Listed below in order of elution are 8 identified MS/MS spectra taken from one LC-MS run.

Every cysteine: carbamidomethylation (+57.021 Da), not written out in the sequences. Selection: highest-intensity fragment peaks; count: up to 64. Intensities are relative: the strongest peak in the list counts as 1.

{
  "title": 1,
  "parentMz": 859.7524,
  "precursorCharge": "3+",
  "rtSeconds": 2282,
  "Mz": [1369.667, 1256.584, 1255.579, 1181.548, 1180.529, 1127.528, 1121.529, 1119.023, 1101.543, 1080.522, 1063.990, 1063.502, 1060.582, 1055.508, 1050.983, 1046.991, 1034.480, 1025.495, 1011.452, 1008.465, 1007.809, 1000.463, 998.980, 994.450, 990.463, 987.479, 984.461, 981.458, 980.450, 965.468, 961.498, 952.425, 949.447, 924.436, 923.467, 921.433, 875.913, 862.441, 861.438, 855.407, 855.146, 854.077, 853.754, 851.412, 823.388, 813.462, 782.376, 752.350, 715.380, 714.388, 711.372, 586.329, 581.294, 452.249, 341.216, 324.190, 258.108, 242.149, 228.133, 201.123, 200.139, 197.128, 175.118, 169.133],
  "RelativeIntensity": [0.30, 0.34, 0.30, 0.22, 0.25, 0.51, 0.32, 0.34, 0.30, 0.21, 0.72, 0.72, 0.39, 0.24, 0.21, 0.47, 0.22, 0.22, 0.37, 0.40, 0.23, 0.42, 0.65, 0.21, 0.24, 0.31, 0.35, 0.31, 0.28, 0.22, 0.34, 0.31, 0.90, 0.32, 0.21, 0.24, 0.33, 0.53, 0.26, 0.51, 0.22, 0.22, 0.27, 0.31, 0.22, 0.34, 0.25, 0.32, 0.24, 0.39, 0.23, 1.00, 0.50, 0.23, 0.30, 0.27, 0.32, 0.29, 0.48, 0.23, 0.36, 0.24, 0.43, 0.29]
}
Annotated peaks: y6+ 752.350; y7+ 823.388; y8+ 952.425; y9+ 1080.522; y15++ 875.913; y16++ 949.447; y17++ 998.980; y18++ 1063.502; y19++ 1127.528; b3+ 324.190; b4+ 452.249; b5+ 581.294; y17-NH3++ 990.463; y19-NH3++ 1119.023; p-H2O+++ 853.754; p-NH3+++ 854.077; int VIQ 341.216
Best candidate: [-17.0265]-QVIQEVFANREAEKEAFEEAEK, probability 90%
Formula: C113H173N29O40; Calculated mass: 2576.2395 Da; Precursor mass error: -1.6 ppm

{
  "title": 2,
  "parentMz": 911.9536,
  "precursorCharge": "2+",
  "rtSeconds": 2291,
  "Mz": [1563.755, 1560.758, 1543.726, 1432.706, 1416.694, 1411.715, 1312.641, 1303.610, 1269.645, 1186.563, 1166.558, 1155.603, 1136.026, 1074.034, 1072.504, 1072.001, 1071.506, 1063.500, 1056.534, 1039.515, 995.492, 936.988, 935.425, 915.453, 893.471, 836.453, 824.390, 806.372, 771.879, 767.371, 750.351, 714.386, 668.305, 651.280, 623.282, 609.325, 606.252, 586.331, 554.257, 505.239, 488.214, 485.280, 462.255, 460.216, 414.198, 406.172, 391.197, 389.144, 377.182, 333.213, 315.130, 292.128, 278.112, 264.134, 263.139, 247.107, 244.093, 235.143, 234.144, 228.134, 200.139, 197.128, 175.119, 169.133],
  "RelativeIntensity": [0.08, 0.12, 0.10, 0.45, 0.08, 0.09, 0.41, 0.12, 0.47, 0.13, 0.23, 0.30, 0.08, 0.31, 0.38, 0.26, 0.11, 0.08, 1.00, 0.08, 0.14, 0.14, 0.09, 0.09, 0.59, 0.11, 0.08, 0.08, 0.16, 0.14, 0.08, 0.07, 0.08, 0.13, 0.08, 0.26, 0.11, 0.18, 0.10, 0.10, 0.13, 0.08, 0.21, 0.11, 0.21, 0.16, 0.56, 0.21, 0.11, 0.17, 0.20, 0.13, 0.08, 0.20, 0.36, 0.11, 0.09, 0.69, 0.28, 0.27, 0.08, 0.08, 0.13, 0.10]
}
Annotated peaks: y2+ 234.144; y3+ 333.213; y4+ 462.255; y5+ 609.325; y7+ 836.453; y8+ 893.471; y9+ 1056.534; y10+ 1155.603; y11+ 1269.645; y12+ 1432.706; y13+ 1560.758; b2+ 263.139; b3+ 391.197; b4+ 554.257; b5+ 668.305; b6+ 767.371; y9-NH3+ 1039.515; y13-H2O++ 771.879; b5-NH3+ 651.280; b6-NH3+ 750.351; a2+ 235.143; int VQ-CO 200.139; int VQ 228.134; int QY-CO 264.134; int YN 278.112; int QY 292.128; int YNV 377.182; int QYN 406.172; int VQYN 505.239
Best candidate: YVQYNVYGNLFEVSK, probability 99%
Formula: C86H123N19O25; Calculated mass: 1821.8938 Da; Precursor mass error: -0.6 ppm

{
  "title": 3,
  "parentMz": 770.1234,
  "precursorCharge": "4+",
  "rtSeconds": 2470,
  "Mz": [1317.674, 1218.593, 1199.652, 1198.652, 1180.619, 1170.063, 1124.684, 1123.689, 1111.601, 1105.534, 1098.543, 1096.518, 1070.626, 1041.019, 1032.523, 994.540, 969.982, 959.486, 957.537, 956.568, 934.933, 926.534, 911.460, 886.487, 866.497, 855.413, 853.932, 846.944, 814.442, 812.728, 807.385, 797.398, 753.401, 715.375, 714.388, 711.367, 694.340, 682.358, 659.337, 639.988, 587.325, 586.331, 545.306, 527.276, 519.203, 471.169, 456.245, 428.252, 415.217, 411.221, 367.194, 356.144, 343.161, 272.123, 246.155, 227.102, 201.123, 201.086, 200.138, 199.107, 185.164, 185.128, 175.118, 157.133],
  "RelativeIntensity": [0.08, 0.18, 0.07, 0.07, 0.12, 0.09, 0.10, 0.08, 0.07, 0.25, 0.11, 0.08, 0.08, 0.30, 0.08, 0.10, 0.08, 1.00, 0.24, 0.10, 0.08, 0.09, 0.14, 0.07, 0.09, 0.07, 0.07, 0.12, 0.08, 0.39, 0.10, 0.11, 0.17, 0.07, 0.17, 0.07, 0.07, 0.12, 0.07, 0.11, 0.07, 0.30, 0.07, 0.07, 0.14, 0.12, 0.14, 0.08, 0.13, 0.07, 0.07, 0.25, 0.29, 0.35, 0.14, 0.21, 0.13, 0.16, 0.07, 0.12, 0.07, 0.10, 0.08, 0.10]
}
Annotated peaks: y1+ 175.118; y2+ 246.155; y5+ 545.306; y6+ 682.358; y7+ 753.401; y8+ 866.497; y9+ 994.540; y10+ 1180.619; y11+ 1317.674; y11++ 659.337; y13++ 797.398; y14++ 853.932; y16++ 959.486; y16+++ 639.988; y17++ 1041.019; y17+++ 694.340; y18++ 1105.534; y19++ 1170.063; y20++ 1218.593; y20+++ 812.728; b3+ 272.123; b4+ 343.161; b5+ 456.245; b6+ 527.276; y17-NH3++ 1032.523; y18-H2O++ 1096.518; a5+ 428.252; int AL-CO 157.133; int AL 185.128; int PE-CO 199.107; int AE 201.086; int PE 227.102; int PEE 356.144; int DPEE 471.169; int PEEY 519.203
Best candidate: AAEALADPEEYPNLFEHWQIAHAVEAR, probability 99%
Formula: C139H201N37O43; Calculated mass: 3076.4679 Da; Precursor mass error: -1.1 ppm

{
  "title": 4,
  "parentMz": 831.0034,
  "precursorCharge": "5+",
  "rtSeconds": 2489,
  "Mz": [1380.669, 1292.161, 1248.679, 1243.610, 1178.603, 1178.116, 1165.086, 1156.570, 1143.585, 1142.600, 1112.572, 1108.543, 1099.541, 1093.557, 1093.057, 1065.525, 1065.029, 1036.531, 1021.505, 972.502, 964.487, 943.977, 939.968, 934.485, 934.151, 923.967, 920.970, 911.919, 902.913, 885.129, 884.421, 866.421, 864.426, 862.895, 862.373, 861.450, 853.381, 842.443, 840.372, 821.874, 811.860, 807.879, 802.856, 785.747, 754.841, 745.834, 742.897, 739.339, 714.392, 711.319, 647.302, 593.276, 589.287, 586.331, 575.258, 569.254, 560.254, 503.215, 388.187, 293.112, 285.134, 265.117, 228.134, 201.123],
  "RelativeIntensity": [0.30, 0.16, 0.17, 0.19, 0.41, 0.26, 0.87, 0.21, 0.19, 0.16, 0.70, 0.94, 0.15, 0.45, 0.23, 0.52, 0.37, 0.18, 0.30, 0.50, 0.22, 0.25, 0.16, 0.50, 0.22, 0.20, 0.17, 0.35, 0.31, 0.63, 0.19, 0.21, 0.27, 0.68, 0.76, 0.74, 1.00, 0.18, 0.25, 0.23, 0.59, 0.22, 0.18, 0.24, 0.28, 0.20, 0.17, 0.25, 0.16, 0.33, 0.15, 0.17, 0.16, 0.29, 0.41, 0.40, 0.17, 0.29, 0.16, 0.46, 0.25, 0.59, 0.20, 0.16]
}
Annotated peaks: y9+ 1112.572; y10+ 1243.610; y11+ 1380.669; y14++ 864.426; y15++ 920.970; y16++ 964.487; y18++ 1065.029; y19++ 1108.543; y20++ 1165.086; b2+ 285.134; b9+ 884.421; b12++ 589.287; b14++ 711.319; b15++ 754.841; b16++ 811.860; b17++ 862.373; b17+++ 575.258; b18++ 911.919; y19-H2O++ 1099.541; y20-NH3++ 1156.570; b9-H2O+ 866.421; b15-H2O++ 745.834; b16-H2O++ 802.856; b17-H2O++ 853.381; b18-H2O++ 902.913; int TV 201.123; y18++ iso1 1065.525
Best candidate: HFVGDGGTLHGVDESNTVISSNSLFSIHMPAYYDSLRK, probability 90%
Formula: C183H276N50O59S; Calculated mass: 4149.9854 Da; Precursor mass error: -1.2 ppm

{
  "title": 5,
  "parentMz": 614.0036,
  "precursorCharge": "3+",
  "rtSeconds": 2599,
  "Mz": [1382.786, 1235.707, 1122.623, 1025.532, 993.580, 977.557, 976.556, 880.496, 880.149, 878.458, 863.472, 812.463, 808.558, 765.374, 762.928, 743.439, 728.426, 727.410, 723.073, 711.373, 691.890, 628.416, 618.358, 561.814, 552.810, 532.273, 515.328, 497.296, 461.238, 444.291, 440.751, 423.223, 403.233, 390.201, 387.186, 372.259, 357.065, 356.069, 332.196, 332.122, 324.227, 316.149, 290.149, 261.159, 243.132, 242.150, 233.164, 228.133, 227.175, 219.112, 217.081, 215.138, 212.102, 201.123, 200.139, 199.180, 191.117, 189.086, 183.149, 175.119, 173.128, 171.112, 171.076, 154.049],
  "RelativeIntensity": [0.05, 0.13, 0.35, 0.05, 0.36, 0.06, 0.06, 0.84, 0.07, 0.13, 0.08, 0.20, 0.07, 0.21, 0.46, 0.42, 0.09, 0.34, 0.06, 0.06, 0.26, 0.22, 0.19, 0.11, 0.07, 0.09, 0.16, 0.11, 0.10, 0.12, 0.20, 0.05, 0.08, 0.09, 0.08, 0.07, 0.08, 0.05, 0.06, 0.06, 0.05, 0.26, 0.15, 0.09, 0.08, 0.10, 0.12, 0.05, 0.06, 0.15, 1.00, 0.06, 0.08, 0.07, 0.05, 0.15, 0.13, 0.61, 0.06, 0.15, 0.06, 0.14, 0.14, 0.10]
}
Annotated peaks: y1+ 175.119; y4+ 444.291; y5+ 515.328; y6+ 628.416; y7+ 743.439; y8+ 880.496; y8++ 440.751; y9+ 993.580; y9++ 497.296; y10+ 1122.623; y10++ 561.814; y11+ 1235.707; y11++ 618.358; y12+ 1382.786; y12++ 691.890; y13++ 727.410; y14++ 762.928; y15++ 812.463; b2+ 217.081; b3+ 316.149; b4+ 387.186; y8-NH3+ 863.472; y9-NH3+ 976.556; y10-H2O++ 552.810; a2+ 189.086; int VA 171.112; int AF-CO 191.117; int LE-CO 215.138; int AF 219.112; int FL-CO 233.164; int VAA 242.150; int LE 243.132; int FL 261.159; int AAF 290.149; int AFL 332.196; int FLE 390.201; int AAFL 403.233; int AFLE 461.238; y9-NH3+ iso1 977.557
Best candidate: SEVAAFLEIHDIAGLVR, probability 99%
Formula: C83H134N22O25; Calculated mass: 1838.9890 Da; Precursor mass error: -0.0 ppm

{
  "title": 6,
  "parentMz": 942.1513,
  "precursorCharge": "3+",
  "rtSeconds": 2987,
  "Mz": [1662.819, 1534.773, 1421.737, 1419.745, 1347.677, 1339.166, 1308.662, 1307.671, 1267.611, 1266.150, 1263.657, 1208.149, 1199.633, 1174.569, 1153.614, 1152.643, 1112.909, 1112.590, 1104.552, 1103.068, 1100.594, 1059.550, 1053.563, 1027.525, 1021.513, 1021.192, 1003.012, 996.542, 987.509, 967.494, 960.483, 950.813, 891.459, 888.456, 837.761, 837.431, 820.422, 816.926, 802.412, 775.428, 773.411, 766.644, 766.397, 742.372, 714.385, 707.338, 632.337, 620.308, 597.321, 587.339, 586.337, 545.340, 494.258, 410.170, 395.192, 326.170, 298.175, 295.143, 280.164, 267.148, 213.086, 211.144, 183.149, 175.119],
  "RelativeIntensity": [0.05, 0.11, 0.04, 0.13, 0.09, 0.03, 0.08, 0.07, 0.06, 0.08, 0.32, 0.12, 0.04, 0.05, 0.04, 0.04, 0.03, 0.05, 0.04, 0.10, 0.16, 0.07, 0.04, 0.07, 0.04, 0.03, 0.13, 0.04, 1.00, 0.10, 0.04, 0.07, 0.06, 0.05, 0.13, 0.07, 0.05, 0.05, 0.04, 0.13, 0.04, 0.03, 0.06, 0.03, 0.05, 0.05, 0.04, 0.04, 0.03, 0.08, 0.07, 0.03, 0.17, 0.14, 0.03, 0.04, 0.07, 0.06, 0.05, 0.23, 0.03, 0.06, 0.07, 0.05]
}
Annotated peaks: y1+ 175.119; y4+ 545.340; y6+ 775.428; y8+ 987.509; y8++ 494.258; y9+ 1100.594; y10+ 1263.657; y10++ 632.337; y12+ 1419.745; y13+ 1534.773; y14+ 1662.819; y15++ 888.456; y17++ 967.494; y18++ 1003.012; y19++ 1059.550; y20++ 1103.068; y22++ 1208.149; b2+ 295.143; b3+ 410.170; b5+ 620.308; b6+ 707.338; b7+ 820.422; b8+ 891.459; y22-NH3++ 1199.633; b7-H2O+ 802.412; a2+ 267.148; int PL-CO 183.149; int PL 211.144; int DP 213.086; int PLS-H2O 280.164; int PLS 298.175; int DPL 326.170
Best candidate: FFDPLSLAGTLQDGVYIPDTEKLER, probability 99%
Formula: C129H198N30O41; Calculated mass: 2823.4331 Da; Precursor mass error: -0.4 ppm

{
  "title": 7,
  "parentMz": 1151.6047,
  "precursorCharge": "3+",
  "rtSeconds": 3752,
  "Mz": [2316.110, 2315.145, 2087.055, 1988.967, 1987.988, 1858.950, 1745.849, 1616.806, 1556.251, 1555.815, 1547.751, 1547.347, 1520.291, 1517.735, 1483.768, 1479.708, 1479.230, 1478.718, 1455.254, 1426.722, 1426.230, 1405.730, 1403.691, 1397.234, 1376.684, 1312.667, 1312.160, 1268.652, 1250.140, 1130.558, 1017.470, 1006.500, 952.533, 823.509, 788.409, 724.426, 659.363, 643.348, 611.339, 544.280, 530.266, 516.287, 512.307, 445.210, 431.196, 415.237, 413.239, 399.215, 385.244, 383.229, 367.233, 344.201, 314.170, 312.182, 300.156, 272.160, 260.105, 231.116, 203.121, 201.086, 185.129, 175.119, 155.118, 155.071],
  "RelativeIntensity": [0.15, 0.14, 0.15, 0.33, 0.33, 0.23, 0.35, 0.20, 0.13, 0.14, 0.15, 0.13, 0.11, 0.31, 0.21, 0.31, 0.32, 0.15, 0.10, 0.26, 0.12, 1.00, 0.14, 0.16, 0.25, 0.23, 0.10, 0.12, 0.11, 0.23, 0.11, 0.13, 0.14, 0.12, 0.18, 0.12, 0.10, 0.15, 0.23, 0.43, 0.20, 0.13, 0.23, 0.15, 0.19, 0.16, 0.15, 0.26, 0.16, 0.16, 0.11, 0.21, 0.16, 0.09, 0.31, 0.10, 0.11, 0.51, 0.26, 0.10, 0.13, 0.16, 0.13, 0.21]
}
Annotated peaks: y1+ 175.119; y2+ 312.182; y3+ 399.215; y5+ 659.363; y6+ 788.409; y8+ 1017.470; y9+ 1130.558; y12+ 1403.691; y13+ 1517.735; y14+ 1616.806; y15+ 1745.849; y16+ 1858.950; y17+ 1987.988; y18+ 2087.055; y20+ 2315.145; y22++ 1250.140; y25++ 1405.730; y26++ 1455.254; b2+ 231.116; b3+ 344.201; b4+ 415.237; b5+ 544.280; b6+ 643.348; y25-NH3++ 1397.234; a2+ 203.121; a5+ 516.287; int IA 185.129; int AE 201.086; int AEV 300.156; int IAE 314.170; int PTIA 383.229; int IAEV 413.239; int MIAE 445.210; int PTIAID 611.339
Best candidate: VMIAEVPTIAIDLVEIEVNSSVLNDEFISHR, probability 99%
Formula: C153H250N38O50S; Calculated mass: 3451.7909 Da; Precursor mass error: +0.4 ppm

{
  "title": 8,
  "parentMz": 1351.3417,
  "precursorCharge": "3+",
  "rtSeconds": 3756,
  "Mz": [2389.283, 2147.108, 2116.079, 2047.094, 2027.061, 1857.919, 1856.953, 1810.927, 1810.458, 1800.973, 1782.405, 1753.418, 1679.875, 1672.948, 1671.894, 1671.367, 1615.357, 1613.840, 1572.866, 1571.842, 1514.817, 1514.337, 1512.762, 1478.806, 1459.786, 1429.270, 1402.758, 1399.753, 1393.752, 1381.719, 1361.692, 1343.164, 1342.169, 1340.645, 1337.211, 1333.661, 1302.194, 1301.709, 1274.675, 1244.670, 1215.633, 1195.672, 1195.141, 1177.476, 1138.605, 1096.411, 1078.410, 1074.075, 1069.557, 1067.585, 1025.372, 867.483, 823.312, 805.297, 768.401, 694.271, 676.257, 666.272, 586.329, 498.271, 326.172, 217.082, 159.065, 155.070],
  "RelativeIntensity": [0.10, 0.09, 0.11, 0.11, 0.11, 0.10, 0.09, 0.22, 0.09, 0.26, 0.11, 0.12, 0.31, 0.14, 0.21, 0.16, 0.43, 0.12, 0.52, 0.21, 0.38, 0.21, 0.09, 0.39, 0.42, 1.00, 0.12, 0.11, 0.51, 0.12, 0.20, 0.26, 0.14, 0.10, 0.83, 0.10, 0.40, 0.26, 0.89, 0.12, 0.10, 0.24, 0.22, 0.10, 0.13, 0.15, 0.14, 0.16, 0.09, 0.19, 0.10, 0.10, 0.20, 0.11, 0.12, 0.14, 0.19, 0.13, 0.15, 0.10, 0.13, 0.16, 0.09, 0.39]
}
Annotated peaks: y10+ 1274.675; y11+ 1402.758; y12+ 1459.786; y13+ 1572.866; y15+ 1800.973; y19+ 2147.108; y19++ 1074.075; y20++ 1138.605; y21+ 2389.283; y21++ 1195.141; y22++ 1244.670; y23++ 1301.709; y24++ 1337.211; y25++ 1393.752; y26++ 1429.270; y27++ 1478.806; y28++ 1514.337; y29++ 1571.842; y30++ 1615.357; y31++ 1679.875; y32++ 1753.418; y34++ 1810.458; b2+ 217.082; b7+ 694.271; b8+ 823.312; b10+ 1025.372; b11+ 1096.411; y31-NH3++ 1671.367; b7-H2O+ 676.257; b8-H2O+ 805.297; b11-H2O+ 1078.410; b12-H2O+ 1177.476; a7+ 666.272
Best candidate: TDSEGGFESDAVAIANVLETSSAEVIGKPYYYLSVLTR, probability 99%
Formula: C180H279N43O63; Calculated mass: 4050.9950 Da; Precursor mass error: +2.0 ppm

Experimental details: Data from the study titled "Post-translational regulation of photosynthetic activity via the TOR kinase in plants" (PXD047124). This one is from Nicotiana benthamiana. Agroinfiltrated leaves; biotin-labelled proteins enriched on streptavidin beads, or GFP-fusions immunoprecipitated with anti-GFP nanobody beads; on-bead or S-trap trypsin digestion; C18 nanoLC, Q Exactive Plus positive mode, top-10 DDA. Protease: trypsin. MS2 fragmentation method: HCD.